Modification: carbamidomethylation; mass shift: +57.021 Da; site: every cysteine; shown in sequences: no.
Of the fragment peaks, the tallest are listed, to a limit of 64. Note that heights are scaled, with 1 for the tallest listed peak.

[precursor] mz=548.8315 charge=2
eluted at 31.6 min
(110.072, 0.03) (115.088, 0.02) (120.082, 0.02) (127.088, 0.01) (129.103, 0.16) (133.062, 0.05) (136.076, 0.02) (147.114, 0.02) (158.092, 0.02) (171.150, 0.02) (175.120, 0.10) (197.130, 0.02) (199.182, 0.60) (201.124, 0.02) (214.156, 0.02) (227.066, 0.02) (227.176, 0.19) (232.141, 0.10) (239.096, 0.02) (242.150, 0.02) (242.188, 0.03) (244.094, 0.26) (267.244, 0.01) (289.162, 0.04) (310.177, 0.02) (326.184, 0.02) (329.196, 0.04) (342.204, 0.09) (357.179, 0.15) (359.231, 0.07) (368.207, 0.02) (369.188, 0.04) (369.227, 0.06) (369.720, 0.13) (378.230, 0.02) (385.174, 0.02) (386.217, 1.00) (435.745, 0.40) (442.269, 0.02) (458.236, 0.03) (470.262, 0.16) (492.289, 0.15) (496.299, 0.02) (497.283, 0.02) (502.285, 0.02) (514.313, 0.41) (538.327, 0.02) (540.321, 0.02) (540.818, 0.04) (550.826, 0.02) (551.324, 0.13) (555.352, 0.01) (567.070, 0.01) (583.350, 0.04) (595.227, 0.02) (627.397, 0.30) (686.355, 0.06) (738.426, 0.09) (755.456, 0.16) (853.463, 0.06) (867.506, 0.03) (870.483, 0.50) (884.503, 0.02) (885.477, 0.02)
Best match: LIDQLKPGGR (prob. 99%)
PTMs: none; Theoretical neutral mass: 1095.6400 Da; Error: +7.7 ppm; Bond coverage: 9 of 9; Taxon: Homo sapiens; Order not fixed by the main ion series: none
Fragment annotation: 386.217: y4, 199.182: a2, 870.483: y8, 514.313: y5, 435.745: y8(2+), 627.397: y6, 244.094: internal DQ, 227.176: b2, 755.456: y7, 470.262: b4, 357.179: internal IDQ, 492.289: y9(2+), 369.720: y7-NH3(2+), 175.120: y1, 232.141: y2, 738.426: y7-NH3, 342.204: b3, 853.463: y8-NH3, 369.188: y4-NH3, 583.350: b5, 289.162: y3, 242.188: internal LK, 378.230: y7(2+), 442.269: a4, 368.207: y4-H2O, 497.283: y5-NH3, 242.150: internal QL, 540.321: p-NH3(2+), 214.156: internal QL-CO, 158.092: y1-NH3, 555.352: a5

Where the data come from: Source species: Homo sapiens. The spectra were recorded with HCD fragmentation.